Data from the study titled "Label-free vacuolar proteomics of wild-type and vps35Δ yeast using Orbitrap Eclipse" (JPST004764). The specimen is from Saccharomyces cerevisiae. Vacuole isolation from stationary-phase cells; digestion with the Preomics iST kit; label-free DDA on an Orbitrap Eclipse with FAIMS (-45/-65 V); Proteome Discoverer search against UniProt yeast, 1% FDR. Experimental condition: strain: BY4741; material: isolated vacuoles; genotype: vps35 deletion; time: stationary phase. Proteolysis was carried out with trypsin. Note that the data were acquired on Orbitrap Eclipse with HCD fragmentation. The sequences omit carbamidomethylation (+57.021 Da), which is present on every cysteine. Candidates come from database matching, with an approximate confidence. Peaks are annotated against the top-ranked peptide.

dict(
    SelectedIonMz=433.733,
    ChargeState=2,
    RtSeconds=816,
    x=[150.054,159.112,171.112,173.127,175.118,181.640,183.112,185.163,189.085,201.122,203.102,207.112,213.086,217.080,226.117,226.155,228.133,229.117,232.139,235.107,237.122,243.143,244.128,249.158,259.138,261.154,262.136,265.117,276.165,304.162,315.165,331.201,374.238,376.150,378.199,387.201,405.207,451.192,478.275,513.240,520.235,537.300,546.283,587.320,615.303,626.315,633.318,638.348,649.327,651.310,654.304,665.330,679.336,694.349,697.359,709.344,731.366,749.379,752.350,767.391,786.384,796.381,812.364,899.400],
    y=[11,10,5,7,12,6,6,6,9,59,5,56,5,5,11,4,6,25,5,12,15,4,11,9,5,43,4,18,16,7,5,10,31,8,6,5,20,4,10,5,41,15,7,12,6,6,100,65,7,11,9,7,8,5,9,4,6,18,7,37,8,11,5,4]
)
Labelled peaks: a2 at 201.122, b2 at 229.117, y2-H2O at 243.143, y2-NH3 at 244.128, y2 at 261.154, y3 at 374.238, int(TYL) at 378.199, y4 at 537.300, y5 at 638.348, y6-H2O at 749.379, y6 at 767.391
Proposed sequence: VETYLNK
Estimated probability: 0.99
Calculated monoisotopic mass: 865.4545 Da
Explained intensity: 34%
Cleavages seen: 5 of 6
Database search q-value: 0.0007
Species: Saccharomyces cerevisiae
Precursor neutral mass: 865.451 Da
Residues the ladder does not order: N6-K7